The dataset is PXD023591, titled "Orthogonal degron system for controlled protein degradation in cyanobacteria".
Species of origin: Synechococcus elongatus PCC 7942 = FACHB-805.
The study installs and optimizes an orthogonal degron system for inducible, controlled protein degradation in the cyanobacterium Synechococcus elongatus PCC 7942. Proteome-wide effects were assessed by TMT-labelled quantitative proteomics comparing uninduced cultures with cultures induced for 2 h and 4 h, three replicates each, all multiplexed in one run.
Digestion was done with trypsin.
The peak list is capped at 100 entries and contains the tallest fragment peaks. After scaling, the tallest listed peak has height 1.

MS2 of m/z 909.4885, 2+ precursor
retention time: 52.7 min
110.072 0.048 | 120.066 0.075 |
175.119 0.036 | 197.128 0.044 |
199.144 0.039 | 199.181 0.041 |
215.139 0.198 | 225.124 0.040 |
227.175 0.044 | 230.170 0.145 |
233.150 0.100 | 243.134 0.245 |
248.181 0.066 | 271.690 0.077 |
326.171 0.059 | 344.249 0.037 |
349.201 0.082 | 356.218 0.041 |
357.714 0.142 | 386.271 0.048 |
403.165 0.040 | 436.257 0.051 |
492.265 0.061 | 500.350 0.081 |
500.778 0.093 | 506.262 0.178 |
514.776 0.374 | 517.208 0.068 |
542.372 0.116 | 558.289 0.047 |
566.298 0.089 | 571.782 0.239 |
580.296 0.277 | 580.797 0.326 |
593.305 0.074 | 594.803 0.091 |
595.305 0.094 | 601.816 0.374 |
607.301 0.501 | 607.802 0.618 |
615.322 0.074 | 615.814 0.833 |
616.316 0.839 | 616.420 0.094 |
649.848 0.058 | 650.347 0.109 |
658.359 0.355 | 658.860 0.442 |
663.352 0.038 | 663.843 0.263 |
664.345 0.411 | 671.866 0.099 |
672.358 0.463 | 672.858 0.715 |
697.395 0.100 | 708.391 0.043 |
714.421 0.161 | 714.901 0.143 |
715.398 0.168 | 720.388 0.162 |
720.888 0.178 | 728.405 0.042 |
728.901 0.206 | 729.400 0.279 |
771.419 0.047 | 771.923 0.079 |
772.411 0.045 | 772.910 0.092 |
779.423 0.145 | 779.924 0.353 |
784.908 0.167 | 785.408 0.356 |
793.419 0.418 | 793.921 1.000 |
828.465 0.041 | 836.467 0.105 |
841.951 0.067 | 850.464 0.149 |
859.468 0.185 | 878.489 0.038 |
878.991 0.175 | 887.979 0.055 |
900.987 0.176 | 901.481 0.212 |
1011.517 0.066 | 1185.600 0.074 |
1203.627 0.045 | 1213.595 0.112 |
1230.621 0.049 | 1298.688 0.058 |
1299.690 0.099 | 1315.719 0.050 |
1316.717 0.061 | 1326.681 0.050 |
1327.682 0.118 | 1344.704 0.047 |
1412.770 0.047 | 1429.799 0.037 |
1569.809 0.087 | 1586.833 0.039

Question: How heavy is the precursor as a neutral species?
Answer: First m/z − 1.00728, then × 2: 1816.962 Da.

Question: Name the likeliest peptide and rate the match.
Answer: [TMT6plex]-RRGDNAEMAIIELT
Posterior probability: 0.99

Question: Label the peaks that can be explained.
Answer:
| m/z | ion |
|---|---|
| 120.066 | y1 |
| 215.139 | y2-H2O |
| 230.170 | intact tag |
| 233.150 | y2 |
| 356.218 | internal IIE |
| 386.271 | b1 |
| 403.165 | internal AEMA |
| 506.262 | b7-NH3^2+ |
| 514.776 | b7^2+ |
| 542.372 | b2 |
| 571.782 | b8-NH3^2+ |
| 580.296 | b8^2+ |
| 580.797 | b8^2+ isotope |
| 607.301 | b9-NH3^2+ |
| 607.802 | b9-NH3^2+ isotope |
| 615.814 | b9^2+ |
| 616.316 | b9^2+ isotope |
| 663.352 | b10-H2O^2+ |
| 663.843 | b10-NH3^2+ |
| 664.345 | b10-NH3^2+ isotope |
| 672.358 | b10^2+ |
| 672.858 | b10^2+ isotope |
| 697.395 | b4-NH3 |
| 714.421 | b4 |
| 720.388 | b11-NH3^2+ |
| 720.888 | b11-NH3^2+ isotope |
| 728.901 | b11^2+ |
| 729.400 | b11^2+ isotope |
| 784.908 | b12-NH3^2+ |
| 793.419 | b12^2+ |
| 828.465 | b5 |
| 1011.517 | b7-NH3 |
| 1213.595 | b9-NH3 |
| 1230.621 | b9 |
| 1326.681 | b10-NH3 |

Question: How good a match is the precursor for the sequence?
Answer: A theoretical m/z of 909.4907 puts the error at -2.4 ppm.